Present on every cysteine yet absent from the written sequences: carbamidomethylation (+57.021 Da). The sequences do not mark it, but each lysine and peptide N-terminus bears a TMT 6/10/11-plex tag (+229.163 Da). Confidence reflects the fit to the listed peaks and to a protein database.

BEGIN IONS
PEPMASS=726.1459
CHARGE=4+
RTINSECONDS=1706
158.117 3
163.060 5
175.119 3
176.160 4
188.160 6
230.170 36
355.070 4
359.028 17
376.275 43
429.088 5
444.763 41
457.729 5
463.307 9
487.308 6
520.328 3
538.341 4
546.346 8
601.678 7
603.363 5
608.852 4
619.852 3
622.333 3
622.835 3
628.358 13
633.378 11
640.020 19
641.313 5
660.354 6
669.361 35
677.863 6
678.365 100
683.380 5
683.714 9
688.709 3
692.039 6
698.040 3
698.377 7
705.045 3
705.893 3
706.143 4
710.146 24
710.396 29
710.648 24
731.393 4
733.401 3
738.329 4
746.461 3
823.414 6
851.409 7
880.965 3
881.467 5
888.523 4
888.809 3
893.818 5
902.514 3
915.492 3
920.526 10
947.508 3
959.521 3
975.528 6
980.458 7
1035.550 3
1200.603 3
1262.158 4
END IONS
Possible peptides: {"GKEDISQNKDDSSLSM(ox)SK": 0.90}
Modifications: oxidation on M16; Chemical formula: C110[13C]16H213N27[15N]4O43S; Error: -0.9 ppm; Share of listed intensity explained: 46%; Cleavages seen: 7 of 17; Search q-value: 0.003; Species: Mus musculus; Measured neutral mass: 2900.554 Da
Interpreted peaks:
ion	m/z
y1 +K	376.275
y2 +S	463.307
b4	888.523
b4²⁺	444.763
b7²⁺ +ISQ	608.852
b10³⁺ +NKD	601.678
b11²⁺ +D	959.521
b11³⁺	640.020
b13³⁺ +SS	698.040
y3-CH4SO	546.346
y4-CH4SO	633.378
y5-CH4SO	746.461
y7-CH4SO	920.526
y8-CH4SO	1035.550
parent-CH4SO⁴⁺	710.146
intact tag	230.170
b13³⁺ 13C	698.377
parent-CH4SO⁴⁺ 13C	710.396
parent-CH4SO⁴⁺ 13C2	710.648

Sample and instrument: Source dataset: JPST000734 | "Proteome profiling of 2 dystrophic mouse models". Sampled organism(s): Mus musculus. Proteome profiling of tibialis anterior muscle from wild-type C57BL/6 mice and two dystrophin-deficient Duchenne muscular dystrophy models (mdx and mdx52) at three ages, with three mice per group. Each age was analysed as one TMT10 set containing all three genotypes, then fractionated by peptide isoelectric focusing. The protease here was trypsin. Recorded with HCD fragmentation (instrument: Q Exactive).